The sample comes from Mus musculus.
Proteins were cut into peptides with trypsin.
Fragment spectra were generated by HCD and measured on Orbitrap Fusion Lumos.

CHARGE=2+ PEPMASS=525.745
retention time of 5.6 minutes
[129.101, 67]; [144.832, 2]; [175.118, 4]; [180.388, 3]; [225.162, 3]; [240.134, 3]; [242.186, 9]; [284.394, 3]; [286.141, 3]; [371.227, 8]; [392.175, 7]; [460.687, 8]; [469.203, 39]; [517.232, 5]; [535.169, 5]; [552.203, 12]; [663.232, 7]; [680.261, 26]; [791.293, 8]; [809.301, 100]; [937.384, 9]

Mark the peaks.
175.118: y1
392.175: y3
552.203: y4
680.261: y5
809.301: y6
937.384: y7
469.203: y7^2
242.186: b2
371.227: b3
535.169: y4-NH3
663.232: y5-NH3
791.293: y6-H2O
460.687: y7-NH3^2
225.162: b2-NH3
517.232: precursor-NH3^2

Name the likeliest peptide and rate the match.
LKEQC(+57.02)GC(+57.02)R, very high

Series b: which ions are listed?
b2 and b3.